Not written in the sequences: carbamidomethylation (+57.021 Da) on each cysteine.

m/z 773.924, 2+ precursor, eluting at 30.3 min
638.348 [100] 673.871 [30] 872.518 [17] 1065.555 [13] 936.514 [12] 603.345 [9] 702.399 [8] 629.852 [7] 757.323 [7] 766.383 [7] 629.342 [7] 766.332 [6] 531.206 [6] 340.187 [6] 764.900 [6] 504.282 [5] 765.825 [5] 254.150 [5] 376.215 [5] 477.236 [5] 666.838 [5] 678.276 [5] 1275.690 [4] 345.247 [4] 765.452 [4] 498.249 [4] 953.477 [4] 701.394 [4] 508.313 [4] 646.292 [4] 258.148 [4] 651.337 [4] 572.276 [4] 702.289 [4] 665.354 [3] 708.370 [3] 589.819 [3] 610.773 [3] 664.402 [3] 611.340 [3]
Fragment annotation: 638.348 -> y(12)²⁺ | 673.871 -> y(13)²⁺ | 1065.555 -> y(10) | 936.514 -> y(9) | 629.342 -> y(12)-H2O²⁺ | 340.187 -> int(PIE) | 254.150 -> b(3)-H2O | 1275.690 -> y(12) | 345.247 -> y(3) | 765.452 -> y(7) | 508.313 -> y(4) | 665.354 -> y(13)-NH3²⁺ | 708.370 -> y(14)-H2O²⁺ | 589.819 -> y(11)²⁺ | 664.402 -> y(6) | 611.340 -> b(6)
Top candidate: LSAPIEGNTGVYVVK
Match confidence: leaning, 70%
Also possible: ISAPIEGNTGVYVVK, doubtful, 25%
The I/L forms fit the peaks equally well.
Observed mass: 1545.833 Da

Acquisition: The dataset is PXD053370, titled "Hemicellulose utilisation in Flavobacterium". Sample organism: Flavobacterium sp. F52. Whole-cell proteomics of Flavobacterium strains grown on xyloglucan versus glucose as sole carbon source to identify the machinery for xyloglucan utilisation. Triplicate cultures were compared by label-free quantification, revealing an induced polysaccharide utilisation locus (XyGUL). Conditions of this sample: strain: DSM2064 (UW101); material: whole cells; medium: minimal A medium with glucose. Digestion was done with trypsin. Acquisition was done on Orbitrap Fusion.